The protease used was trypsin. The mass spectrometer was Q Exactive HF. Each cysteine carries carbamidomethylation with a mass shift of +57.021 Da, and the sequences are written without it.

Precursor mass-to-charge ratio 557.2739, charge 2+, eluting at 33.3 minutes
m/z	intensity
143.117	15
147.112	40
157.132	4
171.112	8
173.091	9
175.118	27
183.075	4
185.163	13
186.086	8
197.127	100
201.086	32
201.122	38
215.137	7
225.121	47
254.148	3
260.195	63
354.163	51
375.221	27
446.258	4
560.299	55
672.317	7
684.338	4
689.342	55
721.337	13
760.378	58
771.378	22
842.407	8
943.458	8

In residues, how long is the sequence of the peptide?
The peptide has 10 residues.

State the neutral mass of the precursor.
1112.533 Da, found by subtracting 1.00728 from the m/z and multiplying the difference by 2.

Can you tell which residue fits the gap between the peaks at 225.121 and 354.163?
The match is glutamate (E): gap 129.042, residue mass 129.043.

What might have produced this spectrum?
[-17.0265]-QLEAENADLK
P(correct): 0.99

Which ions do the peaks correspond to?
147.112: y_1, 260.195: y_2, 375.221: y_3, 446.258: y_4, 560.299: y_5, 689.342: y_6, 760.378: y_7, 225.121: b_2, 354.163: b_3, 672.317: y_6-NH3, 197.127: a_2, 173.091: int(EA-CO), 183.075: int(EA-H2O), 186.086: int(NA), 201.086: int(EA)